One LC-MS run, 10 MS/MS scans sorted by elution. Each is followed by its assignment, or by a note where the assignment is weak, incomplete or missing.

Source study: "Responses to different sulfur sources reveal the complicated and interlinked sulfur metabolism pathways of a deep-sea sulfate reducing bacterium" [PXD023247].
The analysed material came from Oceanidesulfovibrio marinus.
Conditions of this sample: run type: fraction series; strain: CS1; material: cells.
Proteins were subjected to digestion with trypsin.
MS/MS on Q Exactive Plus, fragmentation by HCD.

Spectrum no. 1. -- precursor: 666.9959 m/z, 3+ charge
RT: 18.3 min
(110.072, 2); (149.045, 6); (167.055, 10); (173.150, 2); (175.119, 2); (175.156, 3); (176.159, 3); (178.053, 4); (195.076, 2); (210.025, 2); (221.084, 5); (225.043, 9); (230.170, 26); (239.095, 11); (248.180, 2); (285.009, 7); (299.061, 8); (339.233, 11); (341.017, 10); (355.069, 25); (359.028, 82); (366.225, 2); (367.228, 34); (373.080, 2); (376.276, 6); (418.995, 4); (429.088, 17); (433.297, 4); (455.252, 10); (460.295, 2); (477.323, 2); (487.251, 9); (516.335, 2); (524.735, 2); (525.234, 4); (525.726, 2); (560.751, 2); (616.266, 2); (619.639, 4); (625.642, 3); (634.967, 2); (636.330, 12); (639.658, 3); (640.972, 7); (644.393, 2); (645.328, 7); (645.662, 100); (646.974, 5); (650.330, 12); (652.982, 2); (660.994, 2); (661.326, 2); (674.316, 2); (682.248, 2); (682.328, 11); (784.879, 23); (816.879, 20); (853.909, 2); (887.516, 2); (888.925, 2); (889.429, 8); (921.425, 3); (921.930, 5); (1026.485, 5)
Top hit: (+229.16)-HPGDFGADAQGAM(+15.99)TK(+229.16) with a sodium ion in place of a proton (+21.982 Da); the site is not settled
Posterior probability: 35%
Measured neutral mass: 1997.966 Da
Interpreted peaks:
- 645.662: precursor-CH4SO+++
- 367.228: b1
- 230.170: tag ion
- 784.879: y14-CH4SO++
- 816.879: y14++
- 650.330: y11-CH4SO++
- 636.330: b4
- 339.233: a1
- 682.328: y11++
- 376.276: y1
- 477.323: y2
- 661.326: precursor-NH3+++
- 524.735: b8++
- 110.072: immonium H
- 887.516: y7-CH4SO
- 660.994: precursor-H2O+++
- 460.295: y2-NH3

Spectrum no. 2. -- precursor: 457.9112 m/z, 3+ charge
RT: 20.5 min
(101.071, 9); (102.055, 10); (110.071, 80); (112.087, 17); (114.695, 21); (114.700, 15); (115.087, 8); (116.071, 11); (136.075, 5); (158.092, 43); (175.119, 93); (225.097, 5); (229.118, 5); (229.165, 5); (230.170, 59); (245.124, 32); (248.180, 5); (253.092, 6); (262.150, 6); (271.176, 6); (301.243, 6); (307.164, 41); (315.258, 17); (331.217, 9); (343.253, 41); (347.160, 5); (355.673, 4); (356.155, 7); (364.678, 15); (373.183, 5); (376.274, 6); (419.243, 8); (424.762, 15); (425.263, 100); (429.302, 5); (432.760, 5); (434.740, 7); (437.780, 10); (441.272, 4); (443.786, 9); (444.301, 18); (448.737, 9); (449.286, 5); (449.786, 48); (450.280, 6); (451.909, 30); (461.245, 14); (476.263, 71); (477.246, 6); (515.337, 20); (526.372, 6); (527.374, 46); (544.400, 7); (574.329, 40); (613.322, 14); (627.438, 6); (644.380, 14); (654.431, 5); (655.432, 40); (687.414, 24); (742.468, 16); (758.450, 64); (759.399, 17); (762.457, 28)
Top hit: (+229.16)-TLAEDHGMLR
Posterior probability: 90%
PTMs: a TMT 6/10/11-plex tag on the N-terminus
Theoretical neutral mass: 1370.7179 Da
Share of listed intensity explained: 44%
Protein's organism: Oceanidesulfovibrio marinus
Measured neutral mass: 1370.712 Da
Interpreted peaks:
- 175.119: y1
- 110.071: immonium H
- 476.263: y4
- 230.170: tag ion
- 158.092: y1-NH3
- 307.164: y5++
- 451.909: precursor-H2O+++
- 515.337: b3
- 444.301: b2
- 112.087: immonium R-NH3
- 759.399: b5
- 364.678: y6++
- 644.380: b4
- 613.322: y5
- 102.055: immonium E
- 448.737: b6++
- 331.217: b1
- 419.243: y3
- 271.176: y2-NH3
- 477.246: b7++
- 355.673: y6-H2O++

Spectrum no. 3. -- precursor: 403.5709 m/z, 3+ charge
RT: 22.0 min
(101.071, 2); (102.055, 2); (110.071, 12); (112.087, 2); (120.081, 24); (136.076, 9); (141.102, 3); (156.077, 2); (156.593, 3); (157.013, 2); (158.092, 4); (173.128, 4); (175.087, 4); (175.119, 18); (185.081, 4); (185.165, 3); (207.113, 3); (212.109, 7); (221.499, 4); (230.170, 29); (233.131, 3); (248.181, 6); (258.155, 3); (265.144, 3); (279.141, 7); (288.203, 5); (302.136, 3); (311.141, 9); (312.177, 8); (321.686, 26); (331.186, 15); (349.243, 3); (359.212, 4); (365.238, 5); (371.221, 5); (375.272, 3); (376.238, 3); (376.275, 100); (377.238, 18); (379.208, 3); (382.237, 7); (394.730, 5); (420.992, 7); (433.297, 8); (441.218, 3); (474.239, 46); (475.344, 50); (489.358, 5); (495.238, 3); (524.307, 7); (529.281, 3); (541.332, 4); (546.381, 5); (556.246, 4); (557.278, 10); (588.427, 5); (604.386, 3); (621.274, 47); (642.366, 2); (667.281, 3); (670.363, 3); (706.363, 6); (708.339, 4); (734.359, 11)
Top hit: QTMIM(+15.99)IVK(+229.16)
Posterior probability: 75%
Lower-ranked matches: QTM(+15.99)IMIVK(+229.16), 10%
Measured neutral mass: 1207.691 Da
Interpreted peaks, assuming the first:
- 376.275: y1
- 475.344: y2
- 621.274: b5
- 474.239: b4
- 230.170: tag ion
- 734.359: b6
- 557.278: b5-CH4SO
- 382.237: precursor-CH4SO+++
- 706.363: a6
- 588.427: y3
- 670.363: b6-CH4SO
- 101.071: a1

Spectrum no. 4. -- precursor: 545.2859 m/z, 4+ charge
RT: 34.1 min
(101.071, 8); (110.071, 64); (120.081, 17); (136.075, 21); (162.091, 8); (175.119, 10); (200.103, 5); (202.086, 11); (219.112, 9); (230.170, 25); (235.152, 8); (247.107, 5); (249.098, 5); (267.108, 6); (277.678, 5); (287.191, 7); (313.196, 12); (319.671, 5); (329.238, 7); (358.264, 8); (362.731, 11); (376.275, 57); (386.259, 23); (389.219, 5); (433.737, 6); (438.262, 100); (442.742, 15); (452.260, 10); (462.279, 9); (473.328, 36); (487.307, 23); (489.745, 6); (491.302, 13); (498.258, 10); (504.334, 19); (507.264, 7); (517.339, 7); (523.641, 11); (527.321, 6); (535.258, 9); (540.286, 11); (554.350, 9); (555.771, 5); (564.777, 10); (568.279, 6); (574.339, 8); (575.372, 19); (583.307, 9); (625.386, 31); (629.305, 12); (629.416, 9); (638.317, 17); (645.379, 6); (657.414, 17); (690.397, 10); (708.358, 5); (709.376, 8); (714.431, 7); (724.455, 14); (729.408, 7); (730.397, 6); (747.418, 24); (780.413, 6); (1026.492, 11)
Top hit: (+229.16)-GVTGLT(-18.01)YFDEHGDAQK(+229.16)
Posterior probability: 55%
Lower-ranked matches: (+229.16)-GVTGLTYFD(-18.01)EHGDAQK(+229.16), 20%; (+229.16)-GVTGLTYFDE(-18.01)HGDAQK(+229.16), 5%
Measured neutral mass: 2177.114 Da
Interpreted peaks, assuming the first:
- 110.071: immonium H
- 376.275: y1
- 230.170: tag ion
- 747.418: y5
- 487.307: b3
- 386.259: b2
- 136.075: immonium Y
- 575.372: y3
- 504.334: y2
- 638.317: y9++
- 120.081: immonium F
- 657.414: b5
- 442.742: y6++
- 629.305: y9-H2O++
- 690.397: y4
- 564.777: y8++
- 498.258: y7-H2O++
- 219.112: int(T(-18.01)Y-CO)
- 629.416: a5
- 358.264: a2
- 101.071: immonium Q
- 287.191: b1
- 729.408: y5-H2O
- 507.264: y7++
- 267.108: int(EH)
- 730.397: y5-NH3
- 433.737: y6-H2O++
- 249.098: int(EH-H2O)
- 555.771: y8-H2O++
- 247.107: int(T(-18.01)Y)
- 200.103: int(AQ)

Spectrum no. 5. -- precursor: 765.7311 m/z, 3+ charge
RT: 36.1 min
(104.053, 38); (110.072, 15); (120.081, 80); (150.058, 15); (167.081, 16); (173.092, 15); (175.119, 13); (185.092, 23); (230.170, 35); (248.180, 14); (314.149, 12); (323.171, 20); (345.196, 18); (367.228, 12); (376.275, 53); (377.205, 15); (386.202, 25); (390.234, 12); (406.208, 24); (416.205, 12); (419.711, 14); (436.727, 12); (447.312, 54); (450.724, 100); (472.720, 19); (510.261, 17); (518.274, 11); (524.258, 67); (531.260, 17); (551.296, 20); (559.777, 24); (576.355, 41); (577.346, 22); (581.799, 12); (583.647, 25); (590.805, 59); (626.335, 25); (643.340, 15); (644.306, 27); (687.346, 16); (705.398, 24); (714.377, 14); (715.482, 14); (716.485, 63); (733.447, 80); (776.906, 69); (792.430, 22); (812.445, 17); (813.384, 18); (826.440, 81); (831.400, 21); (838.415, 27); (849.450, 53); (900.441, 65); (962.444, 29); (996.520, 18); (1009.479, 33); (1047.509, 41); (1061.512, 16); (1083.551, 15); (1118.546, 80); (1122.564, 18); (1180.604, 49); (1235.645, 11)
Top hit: (+229.16)-DIIHAIAAHHEDVPPQTAM
Posterior probability: 30%
Lower-ranked matches: (+229.16)-C(+57.02)NEAQTSEELERSRK(+229.16), 5%
Measured neutral mass: 2294.171 Da
Interpreted peaks, assuming the first:
- 826.440: b13++
- 776.906: b12++
- 104.053: immonium M
- 230.170: tag ion
- 644.306: y6
- 345.196: b1
- 150.058: y1
- 110.072: immonium H
- 390.234: b5++

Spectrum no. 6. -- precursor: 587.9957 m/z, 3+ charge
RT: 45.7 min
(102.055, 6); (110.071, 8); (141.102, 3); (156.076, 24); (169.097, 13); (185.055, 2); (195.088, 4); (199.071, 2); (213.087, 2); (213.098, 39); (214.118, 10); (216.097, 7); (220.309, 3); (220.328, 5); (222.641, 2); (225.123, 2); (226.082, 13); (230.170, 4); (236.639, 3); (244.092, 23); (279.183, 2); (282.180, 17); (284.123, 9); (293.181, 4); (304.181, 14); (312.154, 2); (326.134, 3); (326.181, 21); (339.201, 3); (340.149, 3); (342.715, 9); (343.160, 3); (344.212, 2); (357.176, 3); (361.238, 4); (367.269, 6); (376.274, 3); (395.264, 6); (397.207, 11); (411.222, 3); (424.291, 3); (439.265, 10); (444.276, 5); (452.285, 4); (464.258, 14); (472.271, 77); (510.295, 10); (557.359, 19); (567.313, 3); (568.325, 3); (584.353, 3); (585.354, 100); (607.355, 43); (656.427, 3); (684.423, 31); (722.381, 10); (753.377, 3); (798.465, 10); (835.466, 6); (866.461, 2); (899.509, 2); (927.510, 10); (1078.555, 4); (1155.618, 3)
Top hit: (+229.16)-GGQIVNELDPALIGH
Posterior probability: 99%
PTMs: a TMT 6/10/11-plex tag on the N-terminus
Theoretical neutral mass: 1760.9624 Da
Share of listed intensity explained: 85%
Measured neutral mass: 1760.965 Da
Interpreted peaks:
- 585.354: b4
- 472.271: b3
- 607.355: y6
- 213.098: y2
- 684.423: b5
- 156.076: y1
- 244.092: int(NE)
- 326.181: y3
- 557.359: a4
- 282.180: int(PAL)
- 304.181: y6++
- 169.097: int(PA)
- 226.082: int(NE-H2O)
- 397.207: int(LDPA)
- 722.381: y7
- 927.510: b7
- 439.265: y4
- 798.465: b6
- 214.118: int(VN)
- 284.123: int(DPA)
- 110.071: immonium H
- 216.097: int(NE-CO)
- 835.466: y8
- 395.264: int(PALI)
- 102.055: immonium E
- 444.276: a3
- 452.285: int(PALIG)
- 1078.555: y10
- 230.170: tag ion
- 195.088: y2-H2O
- 141.102: int(PA-CO)
- 656.427: a5
- 357.176: int(NEL)
- 343.160: int(VNE)
- 568.325: b4-NH3
- 1155.618: b9
- 213.087: int(DP)
- 344.212: b2
- 899.509: a7

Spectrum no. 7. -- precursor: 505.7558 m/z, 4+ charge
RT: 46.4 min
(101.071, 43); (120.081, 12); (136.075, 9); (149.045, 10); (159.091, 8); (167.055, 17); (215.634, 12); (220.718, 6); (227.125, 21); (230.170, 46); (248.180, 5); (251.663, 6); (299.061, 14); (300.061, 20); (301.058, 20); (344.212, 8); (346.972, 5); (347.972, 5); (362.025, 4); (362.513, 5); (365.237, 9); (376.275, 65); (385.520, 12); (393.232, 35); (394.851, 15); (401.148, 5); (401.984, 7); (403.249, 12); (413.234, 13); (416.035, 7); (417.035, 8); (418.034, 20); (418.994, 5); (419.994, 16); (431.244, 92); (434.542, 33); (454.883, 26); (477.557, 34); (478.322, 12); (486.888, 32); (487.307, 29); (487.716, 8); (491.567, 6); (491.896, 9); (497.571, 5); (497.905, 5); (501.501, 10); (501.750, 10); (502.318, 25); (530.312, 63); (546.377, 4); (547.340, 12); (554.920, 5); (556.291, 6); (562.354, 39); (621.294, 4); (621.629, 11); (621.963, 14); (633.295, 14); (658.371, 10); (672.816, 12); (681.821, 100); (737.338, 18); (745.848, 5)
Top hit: (+229.16)-GGSVQPGFANFEWK(+229.16) plus a calcium ion in place of two protons (+37.947 Da), site not determined
Posterior probability: 90%
Protein's organism: Oceanidesulfovibrio marinus
Measured neutral mass: 2018.994 Da
Interpreted peaks:
- 681.821: y9++
- 431.244: b3
- 376.275: y1
- 530.312: b4
- 230.170: tag ion
- 101.071: immonium Q
- 562.354: y2
- 502.318: a4
- 737.338: y10-NH3++
- 633.295: y8++
- 413.234: b3-H2O
- 403.249: a3
- 120.081: immonium F
- 672.816: y9-H2O++
- 501.750: precursor-NH3++++ M+1
- 501.501: precursor-NH3++++
- 658.371: b5
- 344.212: b2
- 159.091: immonium W
- 745.848: y10++

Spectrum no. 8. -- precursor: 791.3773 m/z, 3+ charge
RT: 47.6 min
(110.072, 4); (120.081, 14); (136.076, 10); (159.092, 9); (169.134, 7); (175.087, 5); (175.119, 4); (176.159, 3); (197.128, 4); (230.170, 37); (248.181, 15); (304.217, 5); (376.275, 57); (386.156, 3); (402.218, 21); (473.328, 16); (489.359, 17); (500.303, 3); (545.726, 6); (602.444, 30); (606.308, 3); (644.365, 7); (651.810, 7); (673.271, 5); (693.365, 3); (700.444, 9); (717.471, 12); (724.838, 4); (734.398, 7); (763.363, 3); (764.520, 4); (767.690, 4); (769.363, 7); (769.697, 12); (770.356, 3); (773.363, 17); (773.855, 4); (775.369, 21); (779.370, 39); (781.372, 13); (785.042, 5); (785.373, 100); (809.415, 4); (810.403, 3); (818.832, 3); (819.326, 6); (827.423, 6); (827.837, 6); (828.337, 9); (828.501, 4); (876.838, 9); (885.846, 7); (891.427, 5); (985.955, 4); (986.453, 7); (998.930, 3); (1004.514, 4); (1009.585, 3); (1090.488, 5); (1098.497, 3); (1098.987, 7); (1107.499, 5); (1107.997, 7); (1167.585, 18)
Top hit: (+229.16)-GDGFGFNAGSGEYEDLIK(+229.16) + a calcium ion in place of two protons (+37.947 Da) (site open)
Posterior probability: 90%
Protein's organism: Oceanidesulfovibrio marinus
Measured neutral mass: 2371.110 Da
Interpreted peaks:
- 785.373: precursor-H2O+++
- 376.275: y1
- 230.170: tag ion
- 602.444: y3
- 402.218: b2
- 489.359: y2
- 120.081: immonium F
- 717.471: y4
- 136.076: immonium Y
- 700.444: y4-NH3
- 651.810: y9-H2O++
- 986.453: y16++ M+1
- 828.501: y5-H2O
- 985.955: y16++
- 724.838: y11++
- 1009.585: y6
- 810.403: b6
- 606.308: b4

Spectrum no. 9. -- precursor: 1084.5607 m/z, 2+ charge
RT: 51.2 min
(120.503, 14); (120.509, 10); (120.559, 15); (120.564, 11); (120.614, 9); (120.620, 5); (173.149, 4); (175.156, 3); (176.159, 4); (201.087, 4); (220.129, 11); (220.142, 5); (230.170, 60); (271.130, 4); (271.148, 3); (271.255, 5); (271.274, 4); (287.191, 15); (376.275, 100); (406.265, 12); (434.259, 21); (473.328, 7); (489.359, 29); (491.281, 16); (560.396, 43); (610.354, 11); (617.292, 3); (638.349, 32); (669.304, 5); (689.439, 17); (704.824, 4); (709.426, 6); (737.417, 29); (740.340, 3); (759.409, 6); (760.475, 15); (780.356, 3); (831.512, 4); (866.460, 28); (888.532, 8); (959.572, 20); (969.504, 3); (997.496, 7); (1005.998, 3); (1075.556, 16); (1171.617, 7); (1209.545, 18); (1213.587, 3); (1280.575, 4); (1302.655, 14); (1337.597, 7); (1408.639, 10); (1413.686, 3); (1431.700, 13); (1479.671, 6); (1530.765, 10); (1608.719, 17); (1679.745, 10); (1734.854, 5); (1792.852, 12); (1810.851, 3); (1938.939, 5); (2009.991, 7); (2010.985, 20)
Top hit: (+229.16)-GFGFVEMDD(-18.01)AGAAEAIK(+229.16)
Posterior probability: 45%
Lower-ranked matches: (+229.16)-GFGFVEMD(-18.01)DAGAAEAIK(+229.16), 45%
Protein's organism: Oceanidesulfovibrio marinus
Measured neutral mass: 2167.107 Da
Interpreted peaks, assuming the first:
- 376.275: y1
- 230.170: tag ion
- 560.396: y3
- 638.349: b4
- 489.359: y2
- 737.417: b5
- 866.460: b6
- 434.259: b2
- 959.572: y8
- 1209.545: b9
- 1608.719: b14
- 689.439: y4
- 1075.556: precursor-H2O++
- 491.281: b3
- 287.191: b1
- 760.475: y5
- 1302.655: y11
- 1431.700: y12
- 1792.852: b16
- 406.265: a2
- 610.354: a4
- 1530.765: y13
- 1679.745: b15
- 1408.639: b12
- 888.532: y7
- 1171.617: y10
- 1337.597: b11
- 997.496: b7
- 709.426: a5
- 1479.671: b13
- 1734.854: y15
- 1280.575: b10
- 831.512: y6
- 201.087: int(AE)
- 1413.686: y12-H2O
- 969.504: a7

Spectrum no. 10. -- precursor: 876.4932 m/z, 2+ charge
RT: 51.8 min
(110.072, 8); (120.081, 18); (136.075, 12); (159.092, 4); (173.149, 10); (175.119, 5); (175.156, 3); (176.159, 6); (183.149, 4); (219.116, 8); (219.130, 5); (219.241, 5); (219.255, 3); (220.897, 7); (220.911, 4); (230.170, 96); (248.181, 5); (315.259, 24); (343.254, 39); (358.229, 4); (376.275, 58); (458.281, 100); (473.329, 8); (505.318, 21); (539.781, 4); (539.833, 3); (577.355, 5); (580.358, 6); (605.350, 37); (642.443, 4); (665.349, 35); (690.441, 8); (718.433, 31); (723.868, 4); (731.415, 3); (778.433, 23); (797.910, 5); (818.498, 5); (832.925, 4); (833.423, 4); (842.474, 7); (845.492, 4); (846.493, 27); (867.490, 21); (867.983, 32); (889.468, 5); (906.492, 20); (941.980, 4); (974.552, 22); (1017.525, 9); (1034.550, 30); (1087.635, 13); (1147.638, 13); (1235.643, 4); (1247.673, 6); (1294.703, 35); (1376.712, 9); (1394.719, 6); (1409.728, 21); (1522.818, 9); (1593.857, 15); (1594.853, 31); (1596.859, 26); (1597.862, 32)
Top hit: (+229.16)-LN(+0.98)FIQQLC(+57.02)EK(+229.16)
Posterior probability: 99%
PTMs: a TMT 6/10/11-plex tag on the N-terminus, deamidation on N2, carbamidomethylation on C8 and a TMT 6/10/11-plex tag on K10
Theoretical neutral mass: 1750.9693 Da
Share of listed intensity explained: 73%
Protein's organism: Oceanidesulfovibrio marinus
Measured neutral mass: 1750.972 Da
Interpreted peaks:
- 458.281: b2
- 230.170: tag ion
- 376.275: y1
- 343.254: b1
- 605.350: b3
- 665.349: y3
- 1294.703: y8
- 867.983: precursor-NH3++
- 718.433: b4
- 1034.550: y6
- 846.493: b5
- 315.259: a1
- 778.433: y4
- 974.552: b6
- 867.490: precursor-H2O++
- 505.318: y2
- 1409.728: y9
- 906.492: y5
- 120.081: immonium F
- 1087.635: b7
- 1147.638: y7
- 1017.525: y6-NH3
- 1376.712: b9
- 690.441: a4
- 1247.673: b8
- 889.468: y5-NH3
- 577.355: a3
- 818.498: a5